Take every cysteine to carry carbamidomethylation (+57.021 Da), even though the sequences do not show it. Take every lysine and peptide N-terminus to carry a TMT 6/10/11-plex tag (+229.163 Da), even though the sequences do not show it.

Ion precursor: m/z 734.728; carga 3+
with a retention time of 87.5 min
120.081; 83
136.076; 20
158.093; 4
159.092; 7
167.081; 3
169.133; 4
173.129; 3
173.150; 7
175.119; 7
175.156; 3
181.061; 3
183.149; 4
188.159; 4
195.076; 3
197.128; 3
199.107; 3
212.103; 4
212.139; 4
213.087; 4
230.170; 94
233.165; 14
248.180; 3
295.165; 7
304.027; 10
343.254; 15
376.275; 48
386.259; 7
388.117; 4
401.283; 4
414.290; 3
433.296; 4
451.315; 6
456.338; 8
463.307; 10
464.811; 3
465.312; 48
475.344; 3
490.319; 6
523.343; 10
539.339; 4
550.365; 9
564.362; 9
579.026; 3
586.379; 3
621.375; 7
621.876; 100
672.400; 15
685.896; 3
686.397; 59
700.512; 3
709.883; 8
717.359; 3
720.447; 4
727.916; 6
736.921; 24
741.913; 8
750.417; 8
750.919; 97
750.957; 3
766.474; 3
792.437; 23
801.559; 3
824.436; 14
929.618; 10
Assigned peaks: y2+ at 295.17 | b1+ at 343.25 | b2+ at 700.51 | b3+ at 801.56 | b3++ at 401.28 | b4+ at 929.62 | b4++ at 465.31 | b6++ at 564.36 | b7++ at 621.88 | b8++ at 686.40 | b9++ at 750.92 | b10++ at 824.44 | b9-H2O++ at 741.91 | int(PT) at 199.11 | imm F at 120.08 | imm Y at 136.08 | intact tag at 230.17
Assignment: LKTQPTDEEM[Oxidation]LFIY, probability 0.99
Modifications: oxidation on M10
Theoretical neutral mass: 2201.1696 Da
Cleavages seen: 10 of 13
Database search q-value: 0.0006
Protein: Acyl-CoA-binding protein (Dbi, P31786)
Organism: Mus musculus
Observed mass: 2201.162 Da
Residues the ladder does not order: P5-T6, L11-F12, I13-Y14

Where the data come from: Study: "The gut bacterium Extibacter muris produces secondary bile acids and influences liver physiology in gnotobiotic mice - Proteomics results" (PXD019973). Organism: Mus musculus. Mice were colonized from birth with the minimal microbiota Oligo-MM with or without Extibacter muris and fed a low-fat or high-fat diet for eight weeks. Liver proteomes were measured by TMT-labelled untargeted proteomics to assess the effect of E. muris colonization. The sample: material: liver. Enzymatic digestion was performed using trypsin. Analysis was carried out on Q Exactive HF.